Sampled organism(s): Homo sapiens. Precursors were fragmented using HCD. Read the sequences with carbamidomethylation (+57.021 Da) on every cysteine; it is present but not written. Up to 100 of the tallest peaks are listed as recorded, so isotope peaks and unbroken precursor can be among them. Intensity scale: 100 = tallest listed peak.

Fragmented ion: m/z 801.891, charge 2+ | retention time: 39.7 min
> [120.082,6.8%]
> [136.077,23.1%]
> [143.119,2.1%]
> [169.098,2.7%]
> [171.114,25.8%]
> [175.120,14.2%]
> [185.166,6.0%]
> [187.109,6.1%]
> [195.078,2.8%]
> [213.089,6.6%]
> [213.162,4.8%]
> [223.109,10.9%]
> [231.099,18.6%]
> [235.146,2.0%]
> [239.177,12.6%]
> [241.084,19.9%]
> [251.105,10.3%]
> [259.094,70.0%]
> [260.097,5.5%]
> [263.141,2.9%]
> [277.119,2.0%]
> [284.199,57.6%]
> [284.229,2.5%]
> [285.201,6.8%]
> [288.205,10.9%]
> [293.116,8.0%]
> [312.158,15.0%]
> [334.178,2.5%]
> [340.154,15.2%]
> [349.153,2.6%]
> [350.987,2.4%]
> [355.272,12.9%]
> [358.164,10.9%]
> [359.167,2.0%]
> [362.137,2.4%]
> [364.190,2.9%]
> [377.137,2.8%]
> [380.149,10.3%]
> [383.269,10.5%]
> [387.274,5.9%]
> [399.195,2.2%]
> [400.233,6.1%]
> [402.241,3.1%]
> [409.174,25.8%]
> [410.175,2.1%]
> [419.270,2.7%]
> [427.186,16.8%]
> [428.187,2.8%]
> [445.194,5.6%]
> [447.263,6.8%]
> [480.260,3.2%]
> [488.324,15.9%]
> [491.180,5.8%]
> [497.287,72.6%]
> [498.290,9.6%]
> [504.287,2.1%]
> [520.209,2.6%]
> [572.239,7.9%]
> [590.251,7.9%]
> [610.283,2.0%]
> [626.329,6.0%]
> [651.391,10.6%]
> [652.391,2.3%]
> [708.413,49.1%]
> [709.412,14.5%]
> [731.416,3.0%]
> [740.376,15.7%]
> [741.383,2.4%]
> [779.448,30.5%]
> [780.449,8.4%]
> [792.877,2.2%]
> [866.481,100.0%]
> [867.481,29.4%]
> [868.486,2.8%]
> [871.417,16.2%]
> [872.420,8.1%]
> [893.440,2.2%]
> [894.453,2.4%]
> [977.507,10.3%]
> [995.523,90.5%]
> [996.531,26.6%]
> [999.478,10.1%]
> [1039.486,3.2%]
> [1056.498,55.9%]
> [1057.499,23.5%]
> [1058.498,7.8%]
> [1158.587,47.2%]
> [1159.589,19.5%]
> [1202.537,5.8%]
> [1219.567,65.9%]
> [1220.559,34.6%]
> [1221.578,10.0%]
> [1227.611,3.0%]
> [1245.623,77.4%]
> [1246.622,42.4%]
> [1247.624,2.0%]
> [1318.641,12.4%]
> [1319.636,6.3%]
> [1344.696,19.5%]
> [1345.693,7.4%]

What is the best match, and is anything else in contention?
EEVSYESAGYTVLR, confident, 99%

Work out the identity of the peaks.
y1 = 175.120; y2 = 288.205; y3 = 387.274; y4 = 488.324; y5 = 651.391; y6 = 708.413; y7 = 779.448; y8 = 866.481; y9 = 995.523; y10 = 1158.587; y11 = 1245.623; y12 = 1344.696; b2 = 259.094; b3 = 358.164; b4 = 445.194; y9-H2O = 977.507; y11-H2O = 1227.611; b2-H2O = 241.084; b3-H2O = 340.154; b4-H2O = 427.186; b5-H2O = 590.251; a2 = 231.099; int(VS-H2O) = 169.098; int(VL-CO) = 185.166; int(VS) = 187.109; int(VL) = 213.162; int(SY-CO) = 223.109; int(SY) = 251.105; int(YE) = 293.116; int(SYE-H2O) = 362.137; int(YTV) = 364.190; int(SYE) = 380.149; Y immonium = 136.077; b2 13C = 260.097; b3 13C = 359.167; b4-H2O 13C = 428.187; y5 13C = 652.391; y6 13C = 709.412; y7 13C = 780.449; y8 13C = 867.481; y8 13C2 = 868.486; y9 13C = 996.531; y10 13C = 1159.589; y11 13C = 1246.622; y11 13C2 = 1247.624; y12 13C = 1345.693

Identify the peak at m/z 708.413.
m/z 708.413 is assigned as y6, that is, the last 6 residues (GYTVLR), charge 1+.

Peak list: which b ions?
b2, b3 and b4.

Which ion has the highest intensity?
Peak at m/z 866.481, assigned y8: the last 8 residues (SAGYTVLR), charge 1+.